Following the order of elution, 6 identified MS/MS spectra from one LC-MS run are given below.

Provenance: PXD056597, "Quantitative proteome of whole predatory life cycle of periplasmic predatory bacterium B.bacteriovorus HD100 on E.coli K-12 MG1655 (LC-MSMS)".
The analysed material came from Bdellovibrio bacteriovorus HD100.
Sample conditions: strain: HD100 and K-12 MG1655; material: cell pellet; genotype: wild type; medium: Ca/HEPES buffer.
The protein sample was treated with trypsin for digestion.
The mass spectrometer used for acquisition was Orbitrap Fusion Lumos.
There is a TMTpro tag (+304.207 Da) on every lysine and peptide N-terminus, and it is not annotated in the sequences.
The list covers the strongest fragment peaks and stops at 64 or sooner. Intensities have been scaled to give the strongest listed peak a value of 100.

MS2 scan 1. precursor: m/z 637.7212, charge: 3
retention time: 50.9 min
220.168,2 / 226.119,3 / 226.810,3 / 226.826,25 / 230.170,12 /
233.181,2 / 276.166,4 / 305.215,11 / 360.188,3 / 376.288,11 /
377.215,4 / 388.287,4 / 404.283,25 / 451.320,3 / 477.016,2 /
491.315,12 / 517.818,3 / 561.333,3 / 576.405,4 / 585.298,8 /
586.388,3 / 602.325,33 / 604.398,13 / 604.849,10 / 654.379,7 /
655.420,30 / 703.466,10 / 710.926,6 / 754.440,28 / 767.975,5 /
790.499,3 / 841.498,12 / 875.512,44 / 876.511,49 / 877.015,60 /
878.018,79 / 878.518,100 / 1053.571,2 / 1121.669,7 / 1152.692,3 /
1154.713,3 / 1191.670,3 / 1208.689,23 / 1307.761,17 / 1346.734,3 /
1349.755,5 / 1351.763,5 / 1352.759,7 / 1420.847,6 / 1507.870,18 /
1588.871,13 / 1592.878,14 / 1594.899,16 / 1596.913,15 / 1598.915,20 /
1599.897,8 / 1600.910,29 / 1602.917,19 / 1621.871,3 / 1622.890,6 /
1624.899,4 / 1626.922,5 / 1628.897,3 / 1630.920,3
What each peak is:
276.166,y2+
377.215,y3+
602.325,y5+
517.818,y6++
1121.669,y7+
561.333,y7++
1208.689,y8+
604.849,y8++
1307.761,y9+
654.379,y9++
1420.847,y10+
710.926,y10++
1507.870,y11+
754.440,y11++
404.283,b1+
491.315,b2+
604.398,b3+
703.466,b4+
790.499,b5+
655.420,b7++
767.975,b9++
360.188,y3-NH3+
585.298,y5-NH3+
1191.670,y8-NH3+
586.388,b3-H2O+
376.288,a1+
576.405,a3+
305.215,cleaved tag
Proposed sequence: VSIVSSKPQTTR
Reliability: 0.99
Chemical formula: C71[13C]14H149N19[15N]4O25
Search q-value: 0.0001
Protein's organism: Bdellovibrio bacteriovorus
Residues whose order the peaks leave open: P8-Q9, T11-R12

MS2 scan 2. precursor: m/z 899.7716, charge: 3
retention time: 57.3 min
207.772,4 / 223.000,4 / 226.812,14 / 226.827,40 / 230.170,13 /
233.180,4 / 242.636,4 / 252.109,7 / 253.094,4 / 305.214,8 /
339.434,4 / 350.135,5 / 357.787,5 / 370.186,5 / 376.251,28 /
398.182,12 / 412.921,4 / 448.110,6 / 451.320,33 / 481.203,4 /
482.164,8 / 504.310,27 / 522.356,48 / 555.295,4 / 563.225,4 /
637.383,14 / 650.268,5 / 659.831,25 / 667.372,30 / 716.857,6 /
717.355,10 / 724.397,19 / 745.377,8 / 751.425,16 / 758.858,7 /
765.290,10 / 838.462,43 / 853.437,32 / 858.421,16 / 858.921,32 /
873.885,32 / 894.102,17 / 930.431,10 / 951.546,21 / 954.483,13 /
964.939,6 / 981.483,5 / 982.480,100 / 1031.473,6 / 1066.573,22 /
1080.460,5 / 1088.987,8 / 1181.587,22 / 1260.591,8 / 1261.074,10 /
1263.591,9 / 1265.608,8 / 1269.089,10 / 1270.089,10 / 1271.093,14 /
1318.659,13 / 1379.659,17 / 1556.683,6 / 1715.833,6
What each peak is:
451.320,y1+
522.356,y2+
637.383,y3+
751.425,y4+
838.462,y5+
951.546,y6+
1066.573,y7+
1181.587,y8+
1318.659,y9+
659.831,y9++
716.857,y10++
1715.833,y12+
858.421,y12++
376.251,b1+
504.310,b2+
667.372,b3+
724.397,b4+
853.437,b5+
982.480,b6+
1265.608,b8+
1379.659,b9+
758.858,b10++
873.885,b12++
930.431,b13++
1088.987,y16-NH3++
964.939,b14-H2O++
954.483,a6+
894.102,p-NH3+++
252.109,NH internal
253.094,HD internal
350.135,YGE internal
398.182,PWN internal
481.203,HDDL internal
482.164,NHDD internal
650.268,PWNHD internal
765.290,PWNHDD internal
305.214,cleaved tag
717.355,y10++ M+1
858.921,y12++ M+1
Proposed sequence: AQYGEEPWNHDDLSNDAK
Reliability: 0.99
Chemical formula: C105[13C]14H175N27[15N]4O40
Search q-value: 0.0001
Protein's organism: Bdellovibrio bacteriovorus
Residues whose order the peaks leave open: P7-W8

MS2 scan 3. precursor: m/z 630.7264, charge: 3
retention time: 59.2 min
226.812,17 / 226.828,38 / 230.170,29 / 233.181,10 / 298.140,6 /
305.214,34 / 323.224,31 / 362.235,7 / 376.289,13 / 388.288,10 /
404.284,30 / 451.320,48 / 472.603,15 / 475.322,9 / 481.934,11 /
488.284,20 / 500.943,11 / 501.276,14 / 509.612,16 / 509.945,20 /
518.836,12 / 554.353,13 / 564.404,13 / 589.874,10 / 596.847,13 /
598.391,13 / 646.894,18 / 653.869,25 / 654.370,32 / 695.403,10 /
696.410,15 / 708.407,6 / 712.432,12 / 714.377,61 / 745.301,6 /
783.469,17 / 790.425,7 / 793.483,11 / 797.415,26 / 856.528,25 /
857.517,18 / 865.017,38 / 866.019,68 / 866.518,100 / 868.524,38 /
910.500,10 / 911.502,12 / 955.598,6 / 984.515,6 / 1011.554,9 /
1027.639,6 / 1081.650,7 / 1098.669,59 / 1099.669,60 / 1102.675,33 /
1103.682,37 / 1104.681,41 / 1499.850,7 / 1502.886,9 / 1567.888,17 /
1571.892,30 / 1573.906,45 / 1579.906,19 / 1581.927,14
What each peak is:
451.320,y1+
598.391,y2+
712.432,y3+
783.469,y4+
362.235,b1+
475.322,b2+
518.836,b4++
554.353,b5++
589.874,b6++
646.894,b7++
695.403,y3-NH3+
305.214,cleaved tag
Proposed sequence: GLKEAANFK
Reliability: 0.90
Chemical formula: C68[13C]21H147N15[15N]6O22
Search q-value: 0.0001
Protein's organism: Bdellovibrio bacteriovorus
Residues whose order the peaks leave open: K3-E4

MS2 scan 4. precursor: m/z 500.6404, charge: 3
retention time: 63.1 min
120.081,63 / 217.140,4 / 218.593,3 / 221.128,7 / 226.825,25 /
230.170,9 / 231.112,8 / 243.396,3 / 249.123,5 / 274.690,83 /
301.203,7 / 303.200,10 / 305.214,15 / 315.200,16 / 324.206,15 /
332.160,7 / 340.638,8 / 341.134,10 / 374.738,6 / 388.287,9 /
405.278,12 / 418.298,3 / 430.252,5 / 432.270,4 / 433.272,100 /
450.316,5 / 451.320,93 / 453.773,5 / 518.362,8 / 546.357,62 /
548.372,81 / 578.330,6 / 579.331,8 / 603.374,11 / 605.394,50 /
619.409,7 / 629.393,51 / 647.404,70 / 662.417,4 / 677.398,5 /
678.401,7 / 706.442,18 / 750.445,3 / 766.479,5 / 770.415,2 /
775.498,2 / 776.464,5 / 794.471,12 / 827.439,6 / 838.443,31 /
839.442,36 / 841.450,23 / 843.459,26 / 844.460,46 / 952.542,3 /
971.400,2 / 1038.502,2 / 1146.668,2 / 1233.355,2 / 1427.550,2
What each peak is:
451.320,y1+
548.372,y2+
274.690,y2++
605.394,y3+
303.200,y3++
706.442,y4+
433.272,b1+
546.357,b2+
647.404,b3+
794.471,b4+
952.542,b6+
629.393,b3-H2O+
776.464,b4-H2O+
405.278,a1+
518.362,a2+
619.409,a3+
766.479,a4+
221.128,TF-CO internal
231.112,TF-H2O internal
249.123,TF internal
120.081,imm. F
305.214,cleaved tag
Proposed sequence: QLTFTGPK
Reliability: 0.99
Chemical formula: C57[13C]14H116N12[15N]4O18
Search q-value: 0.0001
Protein's organism: Bdellovibrio bacteriovorus
Residues whose order the peaks leave open: none

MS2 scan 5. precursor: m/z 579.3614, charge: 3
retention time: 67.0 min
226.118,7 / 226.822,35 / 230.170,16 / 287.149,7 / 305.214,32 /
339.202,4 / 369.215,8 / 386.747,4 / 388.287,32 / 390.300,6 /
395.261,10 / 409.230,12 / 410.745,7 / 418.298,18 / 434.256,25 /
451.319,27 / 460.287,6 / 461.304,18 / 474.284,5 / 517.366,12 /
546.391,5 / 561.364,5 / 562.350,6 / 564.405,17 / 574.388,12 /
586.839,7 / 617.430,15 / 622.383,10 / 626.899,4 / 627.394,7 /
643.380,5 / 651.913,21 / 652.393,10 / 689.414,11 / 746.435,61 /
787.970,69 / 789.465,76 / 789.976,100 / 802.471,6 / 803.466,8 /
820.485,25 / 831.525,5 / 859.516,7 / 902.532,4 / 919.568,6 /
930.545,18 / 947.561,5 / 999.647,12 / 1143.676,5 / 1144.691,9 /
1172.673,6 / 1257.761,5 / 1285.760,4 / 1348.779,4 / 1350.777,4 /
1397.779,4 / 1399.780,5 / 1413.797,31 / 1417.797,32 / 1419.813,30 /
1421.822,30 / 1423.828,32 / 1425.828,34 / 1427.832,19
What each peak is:
451.319,y1+
564.405,y2+
395.261,y4++
999.647,y6+
651.913,y8++
434.256,b1+
369.215,b3++
947.561,b5+
474.284,b5++
1172.673,b7+
586.839,b7++
1285.760,b8+
643.380,b8++
546.391,y2-H2O+
386.747,y4-NH3++
409.230,b4-NH3++
930.545,b5-NH3+
919.568,a5+
1257.761,a8+
305.214,cleaved tag
Proposed sequence: EFRPLPQLK
Reliability: 0.95
Chemical formula: C69[13C]14H136N16[15N]4O19
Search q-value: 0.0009
Protein's organism: Bdellovibrio bacteriovorus
Residues whose order the peaks leave open: F2-R3, P4-L5, P6-Q7

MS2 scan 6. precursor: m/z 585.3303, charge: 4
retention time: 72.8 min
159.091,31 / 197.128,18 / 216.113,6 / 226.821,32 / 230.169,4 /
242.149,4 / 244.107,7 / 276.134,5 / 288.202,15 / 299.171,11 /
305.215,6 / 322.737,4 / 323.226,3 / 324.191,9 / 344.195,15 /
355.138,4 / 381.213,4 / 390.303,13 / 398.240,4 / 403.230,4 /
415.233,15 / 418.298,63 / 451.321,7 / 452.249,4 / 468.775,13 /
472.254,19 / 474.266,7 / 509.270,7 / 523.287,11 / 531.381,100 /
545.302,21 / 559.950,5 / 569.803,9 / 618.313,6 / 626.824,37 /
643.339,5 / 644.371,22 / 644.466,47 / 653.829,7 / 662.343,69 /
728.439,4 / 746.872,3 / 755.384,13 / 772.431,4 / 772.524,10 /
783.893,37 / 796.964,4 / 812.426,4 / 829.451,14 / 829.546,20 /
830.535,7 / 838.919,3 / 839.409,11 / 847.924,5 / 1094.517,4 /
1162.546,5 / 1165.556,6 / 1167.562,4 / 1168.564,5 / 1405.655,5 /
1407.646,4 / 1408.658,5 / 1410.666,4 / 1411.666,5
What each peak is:
226.821,y3+++
468.775,y5++
569.803,y7++
626.824,y8++
662.343,y9++
755.384,y10++
783.893,y11++
847.924,y12++
418.298,b1+
531.381,b2+
644.466,b3+
772.524,b4+
829.546,b5+
618.313,y8-NH3++
653.829,y9-NH3++
746.872,y10-NH3++
838.919,y12-H2O++
839.409,y12-NH3++
390.303,a1+
216.113,GW-CO internal
242.149,LQ internal
244.107,GW internal
299.171,LQG internal
159.091,imm. W
305.215,cleaved tag
Proposed sequence: IILQGWANSDEEAKR
Reliability: 0.99
Chemical formula: C91[13C]14H170N24[15N]4O31
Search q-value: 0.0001
Protein's organism: Bdellovibrio bacteriovorus
Residues whose order the peaks leave open: S9-D10, A13-R15